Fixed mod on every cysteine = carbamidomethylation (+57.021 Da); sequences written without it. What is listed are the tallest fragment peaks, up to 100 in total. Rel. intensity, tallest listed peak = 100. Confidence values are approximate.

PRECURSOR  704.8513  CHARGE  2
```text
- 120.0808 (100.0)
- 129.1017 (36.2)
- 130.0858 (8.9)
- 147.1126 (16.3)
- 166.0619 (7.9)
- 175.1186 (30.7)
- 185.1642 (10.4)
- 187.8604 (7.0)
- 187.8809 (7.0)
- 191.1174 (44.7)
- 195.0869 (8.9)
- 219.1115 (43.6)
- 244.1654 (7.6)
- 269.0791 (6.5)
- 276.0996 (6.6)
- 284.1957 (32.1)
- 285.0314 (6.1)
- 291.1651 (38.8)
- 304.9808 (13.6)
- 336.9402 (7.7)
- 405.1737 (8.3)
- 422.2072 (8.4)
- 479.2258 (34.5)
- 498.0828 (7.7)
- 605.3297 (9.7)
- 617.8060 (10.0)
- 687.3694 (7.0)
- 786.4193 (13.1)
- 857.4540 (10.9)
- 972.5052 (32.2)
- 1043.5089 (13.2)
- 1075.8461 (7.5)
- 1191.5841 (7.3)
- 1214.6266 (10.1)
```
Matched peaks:
y1: 147.1126
y6: 786.4193
y7: 857.4540
y8: 972.5052
y9: 1043.5089
b2: 219.1115
y1-H2O: 129.1017
y1-NH3: 130.0858
a2: 191.1174
internal AFAD: 405.1737
imm. F: 120.0808
Candidate: FAFADAPNHYKK (very strong)
Formula: C67H93N17O17; Mass error: -3.9 ppm; Backbone bonds with an ion: 6 of 11; From protein: TBC1 domain family member 22A (Tbc1d22a, Q8R5A6); Residues: 505-516; Organism: Mus musculus; Precursor neutral mass: 1407.688 Da; Residues the ladder does not order: F1-A2, P7-K11

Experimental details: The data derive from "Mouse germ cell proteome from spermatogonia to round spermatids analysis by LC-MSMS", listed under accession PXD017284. Sampled organism(s): Mus musculus. Sample conditions: material: male germ cells; fraction: fraction 5. Proteolytic enzyme: trypsin. Spectra from Q Exactive HF, fragmentation method HCD.